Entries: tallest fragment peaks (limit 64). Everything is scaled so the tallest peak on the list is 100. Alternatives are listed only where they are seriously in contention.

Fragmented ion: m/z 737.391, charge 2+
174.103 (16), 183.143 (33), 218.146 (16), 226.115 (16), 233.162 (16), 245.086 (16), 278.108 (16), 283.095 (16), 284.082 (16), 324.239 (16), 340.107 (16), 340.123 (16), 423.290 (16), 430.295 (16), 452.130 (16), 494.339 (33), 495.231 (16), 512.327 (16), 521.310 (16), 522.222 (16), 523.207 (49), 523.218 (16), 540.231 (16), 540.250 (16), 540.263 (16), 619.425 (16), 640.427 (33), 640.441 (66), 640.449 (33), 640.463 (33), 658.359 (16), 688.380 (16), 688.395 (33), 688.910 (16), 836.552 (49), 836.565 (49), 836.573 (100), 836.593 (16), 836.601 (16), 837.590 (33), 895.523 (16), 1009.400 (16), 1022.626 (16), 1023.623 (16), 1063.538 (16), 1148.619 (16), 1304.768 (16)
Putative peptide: VS[Phospho]ANGEPVPLLVAK
P(correct): 0.90
Formula: C63H109N16O22P; Calculated monoisotopic mass: 1472.7640 Da; Explained intensity: 21%; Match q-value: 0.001; Protein: Uncharacterized protein (CHLRE_07g325732v5, A0A2K3DJF8); Position in protein: 12-25
Peak annotations:
640.441 → y6
836.565 → y8
688.395 → parent-H3PO4^2
218.146 → y2
430.295 → y4
540.250 → b6-H3PO4
1022.626 → y10
1023.623 → y10 M+1

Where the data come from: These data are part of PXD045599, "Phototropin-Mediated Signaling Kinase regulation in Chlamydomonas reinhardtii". The sample comes from Chlamydomonas reinhardtii. Phosphoproteomics of Chlamydomonas reinhardtii wild type and phototropin mutant cells to find kinases in the phototropin signaling pathway. Cells were dark acclimated and then exposed to blue light. The digestion used trypsin. Spectrometer: TripleTOF 5600.